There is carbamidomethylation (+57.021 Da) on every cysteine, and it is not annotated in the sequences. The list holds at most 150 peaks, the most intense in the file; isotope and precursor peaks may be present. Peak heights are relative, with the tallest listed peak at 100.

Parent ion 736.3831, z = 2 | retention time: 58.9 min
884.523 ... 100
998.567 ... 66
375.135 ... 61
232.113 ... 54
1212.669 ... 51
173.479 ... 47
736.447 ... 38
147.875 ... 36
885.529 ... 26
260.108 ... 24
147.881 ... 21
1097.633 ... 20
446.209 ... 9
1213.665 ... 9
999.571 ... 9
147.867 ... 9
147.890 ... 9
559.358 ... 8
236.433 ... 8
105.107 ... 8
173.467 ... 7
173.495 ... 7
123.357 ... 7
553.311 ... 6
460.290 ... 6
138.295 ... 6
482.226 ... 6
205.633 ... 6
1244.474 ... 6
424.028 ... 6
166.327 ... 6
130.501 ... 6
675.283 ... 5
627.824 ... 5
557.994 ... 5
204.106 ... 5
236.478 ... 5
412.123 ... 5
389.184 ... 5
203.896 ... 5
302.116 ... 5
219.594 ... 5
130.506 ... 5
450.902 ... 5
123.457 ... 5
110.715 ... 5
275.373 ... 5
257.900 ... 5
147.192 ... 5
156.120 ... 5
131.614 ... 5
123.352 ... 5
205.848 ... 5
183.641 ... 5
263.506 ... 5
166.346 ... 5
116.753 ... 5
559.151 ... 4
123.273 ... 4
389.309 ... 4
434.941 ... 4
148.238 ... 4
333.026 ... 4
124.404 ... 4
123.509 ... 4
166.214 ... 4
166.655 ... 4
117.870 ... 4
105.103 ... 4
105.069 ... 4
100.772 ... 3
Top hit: CVDVNPEVVATLR, 99%
Formula: C62H106N18O21S; Theoretical neutral mass: 1470.7501 Da; Error: +1.1 ppm; Bond coverage: 6 of 12; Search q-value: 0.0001; Protein's organism: Nitratidesulfovibrio vulgaris; Neutral mass: 1470.752 Da; Order not shown by the fragments: C1-V2, P6-V8, A10-R13
Annotation:
* 884.523 = y8
* 998.567 = y9
* 375.135 = b3
* 232.113 = a2
* 1212.669 = y11
* 885.529 = y8+i
* 260.108 = b2
* 1097.633 = y10
* 1213.665 = y11+i
* 999.571 = y9+i
* 559.358 = y5
* 460.290 = y4

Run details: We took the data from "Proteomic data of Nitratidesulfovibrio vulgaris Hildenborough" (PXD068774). Sample source (organism): Nitratidesulfovibrio vulgaris str. Hildenborough. enzyme=trypsin. Fragmentation: HCD; instrument: Orbitrap Fusion.